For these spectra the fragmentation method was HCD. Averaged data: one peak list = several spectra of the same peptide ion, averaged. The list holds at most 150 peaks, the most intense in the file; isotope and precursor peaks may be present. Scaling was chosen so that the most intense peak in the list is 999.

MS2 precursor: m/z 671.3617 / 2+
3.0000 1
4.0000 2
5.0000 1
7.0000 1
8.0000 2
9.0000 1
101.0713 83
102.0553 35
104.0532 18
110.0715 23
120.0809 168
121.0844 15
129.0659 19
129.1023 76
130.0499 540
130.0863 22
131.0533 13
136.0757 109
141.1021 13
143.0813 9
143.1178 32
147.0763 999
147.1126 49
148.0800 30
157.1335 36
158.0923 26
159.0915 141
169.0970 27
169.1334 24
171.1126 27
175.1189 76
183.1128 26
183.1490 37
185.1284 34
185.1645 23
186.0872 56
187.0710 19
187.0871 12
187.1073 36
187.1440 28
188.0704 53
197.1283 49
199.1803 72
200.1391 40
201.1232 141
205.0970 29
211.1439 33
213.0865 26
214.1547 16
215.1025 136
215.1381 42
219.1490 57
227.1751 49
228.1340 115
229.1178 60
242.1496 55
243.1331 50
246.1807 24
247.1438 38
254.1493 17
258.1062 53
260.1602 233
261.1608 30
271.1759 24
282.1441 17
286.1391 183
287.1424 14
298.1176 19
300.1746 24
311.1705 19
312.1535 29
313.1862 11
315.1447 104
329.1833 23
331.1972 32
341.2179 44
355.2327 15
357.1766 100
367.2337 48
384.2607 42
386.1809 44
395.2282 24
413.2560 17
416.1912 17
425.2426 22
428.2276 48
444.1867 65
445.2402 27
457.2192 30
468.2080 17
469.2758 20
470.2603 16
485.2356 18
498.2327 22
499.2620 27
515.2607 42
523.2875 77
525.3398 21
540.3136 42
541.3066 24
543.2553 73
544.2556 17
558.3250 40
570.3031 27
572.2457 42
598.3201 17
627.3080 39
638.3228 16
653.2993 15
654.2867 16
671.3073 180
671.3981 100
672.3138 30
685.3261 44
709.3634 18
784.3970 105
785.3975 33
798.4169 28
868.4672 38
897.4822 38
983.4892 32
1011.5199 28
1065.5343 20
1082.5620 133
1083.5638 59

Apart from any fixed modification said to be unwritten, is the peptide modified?
No modifications to list.

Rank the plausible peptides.
VDAAWQILNALQ
Chance of being right: 0.99

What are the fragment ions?
147.0763  y1
260.1602  y2
331.1972  y3
445.2402  y4
558.3250  y5
215.1025  b2
286.1391  b3
357.1766  b4
543.2553  b5
784.3970  b7
897.4822  b8
1011.5199  b9
1082.5620  b10
129.0659  y1-H2O
130.0499  y1-NH3
242.1496  y2-H2O
243.1331  y2-NH3
313.1862  y3-H2O
653.2993  b6-H2O
654.2867  b6-NH3
1065.5343  b10-NH3
187.1073  a2
329.1833  a4
515.2607  a5
143.0813  internal AA
157.1335  internal AL-CO
158.0923  internal NA-CO
185.1284  internal AL
186.0872  internal NA
187.0710  internal DA
199.1803  internal IL-CO
200.1391  internal LN-CO
227.1751  internal IL
228.1340  internal LN
258.1062  internal DAA
315.1447  internal WQ
341.2179  internal ILN
355.2327  internal QIL
386.1809  internal AWQ
428.2276  internal WQI
444.1867  internal DAAW
457.2192  internal AAWQ
469.2758  internal QILN
499.2620  internal AWQI
541.3066  internal WQIL
101.0713  Imm-Q
159.0915  Imm-W
131.0533  y1-NH3 isotope
148.0800  y1 isotope
187.0871  internal NA isotope
261.1608  y2 isotope
287.1424  b3 isotope
544.2556  b5 isotope
785.3975  b7 isotope
1083.5638  b10 isotope